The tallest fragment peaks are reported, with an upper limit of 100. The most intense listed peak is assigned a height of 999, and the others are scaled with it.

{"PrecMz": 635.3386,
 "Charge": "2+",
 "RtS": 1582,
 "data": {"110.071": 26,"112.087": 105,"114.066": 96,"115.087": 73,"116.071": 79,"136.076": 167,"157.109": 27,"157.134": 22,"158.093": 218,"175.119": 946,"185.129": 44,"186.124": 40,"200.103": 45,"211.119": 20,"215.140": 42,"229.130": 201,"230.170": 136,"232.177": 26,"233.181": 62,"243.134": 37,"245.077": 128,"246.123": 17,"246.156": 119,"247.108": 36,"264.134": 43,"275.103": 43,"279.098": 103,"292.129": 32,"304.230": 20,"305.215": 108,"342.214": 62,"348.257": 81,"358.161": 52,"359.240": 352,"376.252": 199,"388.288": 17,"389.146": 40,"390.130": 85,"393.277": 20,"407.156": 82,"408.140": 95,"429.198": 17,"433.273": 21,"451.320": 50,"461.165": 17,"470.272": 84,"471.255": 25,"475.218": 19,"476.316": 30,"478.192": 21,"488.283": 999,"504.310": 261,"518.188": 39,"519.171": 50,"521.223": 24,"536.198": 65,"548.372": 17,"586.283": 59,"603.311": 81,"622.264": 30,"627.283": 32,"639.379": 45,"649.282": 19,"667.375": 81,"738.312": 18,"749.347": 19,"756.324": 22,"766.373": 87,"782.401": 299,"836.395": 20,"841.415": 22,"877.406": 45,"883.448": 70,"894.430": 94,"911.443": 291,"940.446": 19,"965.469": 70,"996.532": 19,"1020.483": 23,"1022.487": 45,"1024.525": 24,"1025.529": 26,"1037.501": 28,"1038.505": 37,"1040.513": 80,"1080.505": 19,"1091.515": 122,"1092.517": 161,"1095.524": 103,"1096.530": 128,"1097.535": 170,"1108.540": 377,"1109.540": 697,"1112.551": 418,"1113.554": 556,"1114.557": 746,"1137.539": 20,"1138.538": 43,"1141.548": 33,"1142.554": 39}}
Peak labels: y4 488.283; y1 175.119; y3 359.240; b4 782.401; b5 911.443; b2 504.310; y1-NH3 158.093; y2-NH3 229.130; b1 376.252; imm(Y) 136.076; internal DE 245.077; y2 246.156; cleaved tag 305.215; imm(R-NH3) 112.087; internal YD 279.098; internal YDE 408.140; y7 894.430; y6 766.373; internal YDE-H2O 390.130; y4-H2O 470.272; internal QYD 407.156; y5 603.311; a1 348.257; b3 667.375; a5 883.448; internal QYDE 536.198; y3-NH3 342.214; y5-NH3 586.283; internal DEL 358.161; y7-NH3 877.406; a3 639.379; internal LA 185.129; internal QY-CO 264.134; internal EL-CO 215.140; internal EL 243.134; internal QY 292.129; a2 476.316; y1-H2O 157.109; b6 13C 1025.529; y4-NH3 471.255; b6 1024.525; internal YDEL 521.223; internal LA-CO 157.134; a6 996.532; y6-NH3 749.347; internal DELA 429.198
Best match: [TMTpro]-AQYDELAR
Estimated confidence: 0.99
Modified residues: a TMTpro tag on the N-terminus
Precursor mass error: -4.6 ppm
Intensity explained: 54%
Order not fixed by the main ion series: none

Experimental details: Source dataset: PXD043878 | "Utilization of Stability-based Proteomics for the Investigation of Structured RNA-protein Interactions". Species sampled: Homo sapiens. Experimental condition: strain: LNCaP; material: nuclear lysate. Protein digestion was performed with trypsin. Spectra were acquired by HCD fragmentation; the instrument was Orbitrap Exploris 480.